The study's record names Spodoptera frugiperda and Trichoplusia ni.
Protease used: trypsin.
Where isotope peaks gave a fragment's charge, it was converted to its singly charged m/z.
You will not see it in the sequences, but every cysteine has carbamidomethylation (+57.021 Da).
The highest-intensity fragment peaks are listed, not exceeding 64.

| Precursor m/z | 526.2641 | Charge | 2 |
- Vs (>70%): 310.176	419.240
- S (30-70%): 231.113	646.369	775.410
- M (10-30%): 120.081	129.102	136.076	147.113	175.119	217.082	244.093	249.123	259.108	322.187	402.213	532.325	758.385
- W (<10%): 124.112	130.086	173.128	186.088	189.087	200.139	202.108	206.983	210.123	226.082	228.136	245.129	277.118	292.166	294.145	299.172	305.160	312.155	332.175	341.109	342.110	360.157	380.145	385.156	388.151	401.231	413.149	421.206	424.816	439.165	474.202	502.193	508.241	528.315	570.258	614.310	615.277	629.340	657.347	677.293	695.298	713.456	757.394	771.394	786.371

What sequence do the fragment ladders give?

A precursor at m/z 526.2641 with charge 2+ means a neutral mass of 1050.514 Da.

The y series is read from the C-terminus and starts from water plus a proton (19.018):
y1 175.119: +156.101 = R
y2 322.187: +147.068 = F
y3 419.240: +97.053 = P
y4 532.325: +113.085 = L/I
y5 646.369: +114.044 = N
y6 775.410: +129.041 = E
The whole peptide (MH+) lies 276.11 above the last y ion, matching a gap, perhaps E + F

These steps get as far as <gap 276.11>ENLPFR, leaving the gaps open. Mass does not tell L from I, so L stands for either.

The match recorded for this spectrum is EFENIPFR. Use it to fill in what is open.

276.11 Da is EF, whose residues add up to 276.111.
Peptide mass: 1050.513 Da (calculated).

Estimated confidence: confident, 99%
Interpreted peaks: 175.12 is y1, 322.19 is y2, 419.24 is y3, 532.33 is y4, 646.37 is y5, 775.41 is y6, 277.12 is b2, 305.16 is y2-NH3, 401.23 is y3-H2O, 402.21 is y3-NH3, 629.34 is y5-NH3, 757.39 is y6-H2O, 758.39 is y6-NH3, 259.11 is b2-H2O, 388.15 is b3-H2O, 502.19 is b4-H2O, 615.28 is b5-H2O, 249.12 is a2, 200.14 is internal NI-CO, 226.08 is internal EN-H2O, 228.14 is internal NI, 244.09 is internal EN, 245.13 is internal PF, 120.08 is immonium F